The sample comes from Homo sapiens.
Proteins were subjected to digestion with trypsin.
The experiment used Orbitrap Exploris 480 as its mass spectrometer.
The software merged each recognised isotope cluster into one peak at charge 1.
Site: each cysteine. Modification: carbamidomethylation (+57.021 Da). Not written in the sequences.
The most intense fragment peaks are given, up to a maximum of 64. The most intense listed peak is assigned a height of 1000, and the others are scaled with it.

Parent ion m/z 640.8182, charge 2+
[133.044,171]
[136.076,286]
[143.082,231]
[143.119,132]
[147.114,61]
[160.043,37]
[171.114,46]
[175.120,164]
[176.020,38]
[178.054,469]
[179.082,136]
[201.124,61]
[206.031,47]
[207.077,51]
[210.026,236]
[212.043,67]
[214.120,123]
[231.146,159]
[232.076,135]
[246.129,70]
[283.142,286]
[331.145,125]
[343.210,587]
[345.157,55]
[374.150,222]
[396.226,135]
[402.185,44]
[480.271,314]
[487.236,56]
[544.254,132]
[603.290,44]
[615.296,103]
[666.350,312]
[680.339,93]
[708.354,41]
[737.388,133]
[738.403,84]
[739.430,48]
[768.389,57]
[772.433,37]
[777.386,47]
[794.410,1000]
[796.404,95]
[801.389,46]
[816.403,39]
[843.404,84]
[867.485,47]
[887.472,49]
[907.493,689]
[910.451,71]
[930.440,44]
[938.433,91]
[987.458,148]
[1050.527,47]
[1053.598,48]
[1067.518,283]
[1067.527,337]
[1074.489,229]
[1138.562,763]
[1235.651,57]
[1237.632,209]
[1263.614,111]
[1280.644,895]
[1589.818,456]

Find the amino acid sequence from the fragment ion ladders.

With m/z 640.8182 and charge 2+, the precursor has a neutral mass of 1279.622 Da.

Here is the y series, read from the C-terminus and starting from water plus a proton (19.018):
y1 175.120: +156.102 = R
y3 343.210: +168.090 = maybe A + P; order not shown
y4 480.271: +137.061 = H
y5 666.350: +186.079 = W
y6 737.388: +71.038 = A
y7 794.410: +57.022 = G
y8 907.493: +113.083 = L/I
y9 1067.518: +160.025 = C(+57.02)
y10 1138.562: +71.044 = A
Subtract the last y ion from the whole peptide (MH+): 142.07 = tentatively A + A

Beginning at a proton (1.007), read the b ions from the N-terminus:
b 143.082: +142.075 = tentatively A + A
b 214.120: +71.038 = A
b 374.150: +160.030 = C(+57.02)
b 487.236: +113.086 = L/I
b 544.254: +57.018 = G
b 615.296: +71.042 = A
b 938.433: +323.137 = maybe H + W; order not shown
Gap between the last b ion and the whole peptide (MH+, less water): 324.19 = an unread stretch

Result: {142.075}ACLGAWH{168.090}R, incomplete where a mass is shown. L is written for L/I.

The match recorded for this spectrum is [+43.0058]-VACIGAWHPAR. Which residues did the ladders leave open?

142.075 Da is [+43.0058]-V, whose residues add up to 142.074.
168.090 Da is PA, whose residues add up to 168.090.
Calculated mass 1279.624 Da; observed 1279.622 Da.

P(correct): 0.90
Interpreted peaks:
175.120  y1
343.210  y3
480.271  y4
666.350  y5
737.388  y6
794.410  y7
907.493  y8
1067.518  y9
1138.562  y10
143.082  b1
214.120  b2
374.150  b3
487.236  b4
544.254  b5
615.296  b6
938.433  b8
777.386  y7-NH3
1280.644  p
143.119  int(IG-CO)
171.114  int(IG)
232.076  int(AC)
331.145  int(CIG)
402.185  int(ACIG)
133.044  imm C(cam)